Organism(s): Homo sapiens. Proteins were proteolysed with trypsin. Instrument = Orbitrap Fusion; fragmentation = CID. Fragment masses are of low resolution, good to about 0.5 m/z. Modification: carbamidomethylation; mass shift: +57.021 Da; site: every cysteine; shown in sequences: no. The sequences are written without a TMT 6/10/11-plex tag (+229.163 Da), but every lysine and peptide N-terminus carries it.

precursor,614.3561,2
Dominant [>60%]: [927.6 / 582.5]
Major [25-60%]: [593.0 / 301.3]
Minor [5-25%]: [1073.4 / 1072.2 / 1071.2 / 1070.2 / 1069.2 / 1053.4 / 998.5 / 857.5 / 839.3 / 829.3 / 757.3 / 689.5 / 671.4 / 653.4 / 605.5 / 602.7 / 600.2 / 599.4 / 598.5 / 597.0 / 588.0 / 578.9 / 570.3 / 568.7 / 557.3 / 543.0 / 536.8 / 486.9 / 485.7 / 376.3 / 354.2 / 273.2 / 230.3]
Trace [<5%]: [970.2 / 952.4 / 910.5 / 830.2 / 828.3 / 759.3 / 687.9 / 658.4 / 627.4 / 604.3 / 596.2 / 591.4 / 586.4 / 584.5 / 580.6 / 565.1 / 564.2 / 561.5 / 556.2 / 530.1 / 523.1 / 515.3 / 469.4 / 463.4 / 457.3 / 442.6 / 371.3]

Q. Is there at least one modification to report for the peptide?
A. No, nothing to report.

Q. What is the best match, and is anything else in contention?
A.
1. APATTWPVR (prob. 99%)

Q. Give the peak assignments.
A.
  273.2 a1
  301.3 b1
  354.2 y3-NH3
  371.3 y3
  469.4 b3
  557.3 y4
  570.3 b4
  605.5 p-H2O++
  653.4 b5-H2O
  658.4 y5
  671.4 b5
  759.3 y6
  839.3 b6-H2O
  857.5 b6
  910.5 y8-NH3
  927.6 y8
  1053.4 b8